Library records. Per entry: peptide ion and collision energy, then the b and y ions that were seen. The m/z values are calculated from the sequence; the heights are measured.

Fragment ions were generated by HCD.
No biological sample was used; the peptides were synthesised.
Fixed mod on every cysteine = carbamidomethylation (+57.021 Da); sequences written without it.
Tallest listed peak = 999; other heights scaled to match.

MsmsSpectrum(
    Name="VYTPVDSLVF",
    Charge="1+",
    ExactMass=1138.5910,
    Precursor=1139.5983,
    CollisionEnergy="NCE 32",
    peaks={263.139: (999, "b2+"), 265.155: (155, "y2+"), 364.187: (710, "b3+"), 461.239: (222, "b4+"), 560.308: (178, "b5+"), 675.335: (133, "b6+"), 762.367: (200, "b7+"), 776.419: (244, "y7+"), 875.451: (155, "b8+"), 877.467: (44, "y8+"), 974.519: (22, "b9+")}
)

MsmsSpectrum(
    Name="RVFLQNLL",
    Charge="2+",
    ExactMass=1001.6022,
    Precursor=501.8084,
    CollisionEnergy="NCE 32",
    peaks={132.102: (160, "y1+"), 245.186: (50, "y2+"), 256.177: (30, "b2+"), 258.668: (20, "b4++"), 322.698: (60, "b5++"), 379.719: (30, "b6++"), 403.245: (230, "b3+"), 436.261: (50, "b7++"), 516.329: (360, "b4+"), 644.388: (400, "b5+"), 758.431: (999, "b6+"), 871.515: (100, "b7+")}
)

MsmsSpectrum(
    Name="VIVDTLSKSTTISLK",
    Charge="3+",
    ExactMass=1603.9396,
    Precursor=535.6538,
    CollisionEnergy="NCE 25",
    peaks={213.160: (140, "b2+"), 347.229: (10, "y3+"), 539.329: (10, "y10++"), 589.853: (60, "y11++"), 647.367: (120, "y12++"), 696.901: (999, "y13++"), 749.440: (20, "y7+"), 753.443: (150, "y14++"), 964.567: (20, "y9+")}
)

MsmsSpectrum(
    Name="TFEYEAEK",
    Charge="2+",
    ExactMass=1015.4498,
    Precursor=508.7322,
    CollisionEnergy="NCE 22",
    peaks={147.113: (30, "y1+"), 249.123: (839, "b2+"), 276.155: (20, "y2+"), 347.193: (40, "y3+"), 378.166: (130, "b3+"), 458.208: (150, "y7++"), 476.235: (50, "y4+"), 541.229: (10, "b4+"), 639.298: (240, "y5+"), 768.341: (999, "y6+"), 915.409: (70, "y7+")}
)

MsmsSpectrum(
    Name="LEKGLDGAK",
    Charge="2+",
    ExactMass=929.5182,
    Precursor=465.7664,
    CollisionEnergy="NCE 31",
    peaks={147.113: (140, "y1+"), 243.134: (210, "b2+"), 275.171: (300, "y3+"), 344.703: (360, "y7++"), 390.198: (160, "y4+"), 409.224: (160, "y8++"), 560.304: (809, "y6+"), 688.399: (999, "y7+"), 817.441: (280, "y8+")}
)

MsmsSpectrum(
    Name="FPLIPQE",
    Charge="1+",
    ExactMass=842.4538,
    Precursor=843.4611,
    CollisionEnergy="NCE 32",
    peaks={245.128: (270, "b2+"), 276.119: (90, "y2+"), 358.213: (639, "b3+"), 373.172: (999, "y3+"), 471.297: (260, "b4+"), 486.256: (70, "y4+"), 568.349: (20, "b5+")}
)

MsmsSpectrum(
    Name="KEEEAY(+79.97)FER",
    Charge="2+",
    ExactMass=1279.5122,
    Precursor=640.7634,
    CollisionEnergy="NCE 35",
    peaks={175.119: (906, "y1+"), 258.145: (222, "b2+"), 304.162: (167, "y2+"), 383.152: (55, "y5++"), 387.187: (111, "b3+"), 451.230: (278, "y3+"), 516.230: (55, "b4+"), 587.267: (55, "b5+"), 694.260: (425, "y4+"), 765.297: (999, "y5+"), 830.297: (92, "b6+"), 894.339: (370, "y6+"), 977.365: (55, "b7+"), 1023.382: (980, "y7+"), 1152.425: (832, "y8+")}
)